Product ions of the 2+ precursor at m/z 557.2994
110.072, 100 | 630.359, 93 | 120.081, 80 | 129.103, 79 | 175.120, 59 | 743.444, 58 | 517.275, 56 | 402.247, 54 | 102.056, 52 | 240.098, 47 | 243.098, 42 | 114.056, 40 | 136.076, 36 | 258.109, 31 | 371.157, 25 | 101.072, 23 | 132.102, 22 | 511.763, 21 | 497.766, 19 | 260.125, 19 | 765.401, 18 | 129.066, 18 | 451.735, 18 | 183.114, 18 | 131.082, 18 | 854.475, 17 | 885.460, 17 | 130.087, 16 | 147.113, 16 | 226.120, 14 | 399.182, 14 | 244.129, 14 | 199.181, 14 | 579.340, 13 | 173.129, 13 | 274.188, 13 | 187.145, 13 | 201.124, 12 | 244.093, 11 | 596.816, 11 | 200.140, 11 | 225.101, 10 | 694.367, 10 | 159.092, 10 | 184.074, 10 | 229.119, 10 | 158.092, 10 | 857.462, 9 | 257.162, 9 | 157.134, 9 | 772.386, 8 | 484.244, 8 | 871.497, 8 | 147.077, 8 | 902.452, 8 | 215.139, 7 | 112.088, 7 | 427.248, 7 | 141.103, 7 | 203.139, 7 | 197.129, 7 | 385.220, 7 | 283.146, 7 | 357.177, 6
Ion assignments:
175.120 → y1
274.188 → y2
402.247 → y3
517.275 → y4
630.359 → y5
743.444 → y6
871.497 → y7
114.056 → b1
243.098 → b2
371.157 → b3
484.244 → b4
158.092 → y1-NH3
257.162 → y2-NH3
385.220 → y3-NH3
854.475 → y7-NH3
427.248 → y7-H2O^2+
357.177 → int. LDQ
101.072 → immonium Q
102.056 → immonium E
112.088 → immonium R-NH3
Best candidate: [Acetyl]-AEQLLDQVR, confident
Backbone bonds with an ion: 8 of 8; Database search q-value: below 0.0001

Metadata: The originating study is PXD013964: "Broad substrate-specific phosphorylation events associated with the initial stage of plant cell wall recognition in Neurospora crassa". organism=Neurospora crassa. The sample: strain: FGSC 2489; genotype: wild type; medium: Vogel's salts, pre-grown on 2% sucrose; treatment: D-xylose; dose: 2 mM; time: 2 minute. Enzyme used for proteolysis: trypsin. The peptides were measured on Q Exactive.